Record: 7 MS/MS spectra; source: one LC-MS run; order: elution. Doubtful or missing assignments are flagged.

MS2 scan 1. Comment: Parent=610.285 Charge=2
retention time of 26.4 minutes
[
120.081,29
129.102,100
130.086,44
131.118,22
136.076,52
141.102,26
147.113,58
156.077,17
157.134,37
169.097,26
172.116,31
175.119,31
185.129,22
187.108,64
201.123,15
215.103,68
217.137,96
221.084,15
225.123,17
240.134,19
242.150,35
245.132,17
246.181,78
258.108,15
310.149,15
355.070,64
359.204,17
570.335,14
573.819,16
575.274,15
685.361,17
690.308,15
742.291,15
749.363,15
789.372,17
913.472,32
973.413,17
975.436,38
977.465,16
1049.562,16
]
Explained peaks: 175.119: y1 | 359.204: y3 | 575.274: y5 | 690.308: y6 | 789.372: y7 | 975.436: y9 | 245.132: b2 | 217.137: a2
Best match: MIADVDTDSPR
Match confidence: 0.99
From protein: Apoptosis regulator BAX (Bax, Q07813) | Precursor neutral mass: 1218.555 Da | Residues the ladder does not order: M1-I2, A3-D4, T7-D8, S9-P10

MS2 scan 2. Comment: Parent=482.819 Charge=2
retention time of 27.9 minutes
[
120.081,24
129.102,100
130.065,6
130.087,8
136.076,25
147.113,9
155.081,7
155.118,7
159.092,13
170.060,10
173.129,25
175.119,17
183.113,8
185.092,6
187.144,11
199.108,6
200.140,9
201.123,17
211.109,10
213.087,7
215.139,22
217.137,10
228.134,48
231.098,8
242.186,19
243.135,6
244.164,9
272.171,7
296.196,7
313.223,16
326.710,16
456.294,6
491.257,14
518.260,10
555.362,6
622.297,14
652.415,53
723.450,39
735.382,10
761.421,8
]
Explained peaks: 175.119: y1 | 723.450: y6 | 242.186: b2
Best match: KIQPLPLR
Match confidence: 0.90
From protein: Kallikrein related-peptidase 6 (Klk6, A0A0B6VLS7) | Precursor neutral mass: 963.623 Da | Residues the ladder does not order: K1-I2, Q3-L7

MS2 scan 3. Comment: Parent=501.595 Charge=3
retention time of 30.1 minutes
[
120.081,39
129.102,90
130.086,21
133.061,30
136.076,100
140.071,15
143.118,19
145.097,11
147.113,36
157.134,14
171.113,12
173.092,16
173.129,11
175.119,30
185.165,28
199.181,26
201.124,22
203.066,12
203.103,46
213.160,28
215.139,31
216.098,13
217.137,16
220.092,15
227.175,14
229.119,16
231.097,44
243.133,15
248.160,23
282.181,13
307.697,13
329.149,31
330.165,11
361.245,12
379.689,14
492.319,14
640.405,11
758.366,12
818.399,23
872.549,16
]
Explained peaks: 175.119: y1 | 231.097: b2 | 330.165: b3 | 758.366: y6-NH3 | 379.689: y6-NH3 2+ | 203.103: a2
Best match: ETVIVEGQTEEIR
Match confidence: 0.90
From protein: Neurofilament heavy polypeptide (Nefh, P19246) | Precursor neutral mass: 1501.763 Da | Residues the ladder does not order: E1-T2, I4-I12

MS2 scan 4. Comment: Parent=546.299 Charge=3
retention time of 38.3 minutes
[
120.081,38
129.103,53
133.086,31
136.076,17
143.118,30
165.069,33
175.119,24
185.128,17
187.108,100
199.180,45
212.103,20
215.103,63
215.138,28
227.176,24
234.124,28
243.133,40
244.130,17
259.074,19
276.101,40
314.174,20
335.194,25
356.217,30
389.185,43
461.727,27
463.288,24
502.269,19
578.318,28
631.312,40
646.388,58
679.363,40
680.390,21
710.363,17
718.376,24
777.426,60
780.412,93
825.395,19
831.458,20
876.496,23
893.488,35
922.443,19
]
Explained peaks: 335.194: y3 | 463.288: y4 | 578.318: y5 | 679.363: y6 | 780.412: y7 | 893.488: y8 | 276.101: b2 | 389.185: b3 | 502.269: b4 | 631.312: b5 | 129.103: y1-H2O | 212.103: b2-CH4SO | 259.074: b2-NH3 | 356.217: LLE internal
Best match: M[Oxidation]QLLEIITTDKTSK
Match confidence: 0.99
From protein: Trifunctional enzyme subunit alpha, mitochondrial (Hadha, Q8BMS1) | Precursor neutral mass: 1635.875 Da | Residues the ladder does not order: M1-Q2, T12-K14

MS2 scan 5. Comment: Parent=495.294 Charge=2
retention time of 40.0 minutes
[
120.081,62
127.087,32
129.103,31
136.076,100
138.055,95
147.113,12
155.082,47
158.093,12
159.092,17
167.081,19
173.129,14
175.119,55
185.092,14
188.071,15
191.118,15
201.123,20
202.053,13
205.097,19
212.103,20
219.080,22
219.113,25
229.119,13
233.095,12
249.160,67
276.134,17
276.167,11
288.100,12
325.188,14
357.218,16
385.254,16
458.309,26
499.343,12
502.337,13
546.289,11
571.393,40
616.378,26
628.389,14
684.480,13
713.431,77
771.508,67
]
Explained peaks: 175.119: y1 | 458.309: y4 | 571.393: y5 | 684.480: y6 | 771.508: y7 | 219.080: b2 | 158.093: y1-NH3 | 155.082: b2-CH4SO | 288.100: b3-H2O
Best match: AM[Oxidation]SIIALVR
Match confidence: 0.99
From protein: Transmembrane protein 135 (Tmem135, Q9CYV5) | Precursor neutral mass: 988.573 Da | Residues the ladder does not order: A1-M2, A6-V8

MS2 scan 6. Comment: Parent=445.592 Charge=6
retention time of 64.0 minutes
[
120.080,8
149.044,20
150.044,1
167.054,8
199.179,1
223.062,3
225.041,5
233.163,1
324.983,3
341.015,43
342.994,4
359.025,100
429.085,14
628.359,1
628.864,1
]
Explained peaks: 628.359: y10 2+ | 199.179: a2 | 120.080: imm(F) | 628.864: y10 2+ iso1
Best match: LIPHTVLTFMFLEQLRKHFGIK
Match confidence: 0.60
Precursor neutral mass: 2667.508 Da

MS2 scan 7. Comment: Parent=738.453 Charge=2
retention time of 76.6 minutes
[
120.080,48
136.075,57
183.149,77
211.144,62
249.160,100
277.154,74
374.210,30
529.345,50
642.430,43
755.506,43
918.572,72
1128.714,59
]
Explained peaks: 529.345: y5 | 642.430: y6 | 755.506: y7 | 918.572: y8 | 1128.714: y10 | 277.154: b2 | 249.160: a2 | 183.149: PL-CO internal | 211.144: PL internal | 374.210: PLY internal | 136.075: imm(Y)
Best match: IYAPLYLIAAVLR
Match confidence: 0.99
From protein: Transmembrane protein 135 (Tmem135, Q9CYV5) | Precursor neutral mass: 1474.891 Da | Residues the ladder does not order: I1-Y2, P4-L5, A9-R13

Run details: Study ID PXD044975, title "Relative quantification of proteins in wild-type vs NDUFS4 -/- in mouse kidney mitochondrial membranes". The sample derives from Mus musculus. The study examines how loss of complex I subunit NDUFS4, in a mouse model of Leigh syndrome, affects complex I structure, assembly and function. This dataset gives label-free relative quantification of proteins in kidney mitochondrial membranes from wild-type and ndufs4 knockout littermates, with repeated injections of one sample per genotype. Experimental condition: material: kidney mitochondrial membranes; genotype: Ndufs4 knockout (-/-); health: Leigh syndrome model; time: age 4-5 weeks. Peptides were produced with trypsin as the protease. Instrument = Q Exactive HF; fragmentation = HCD.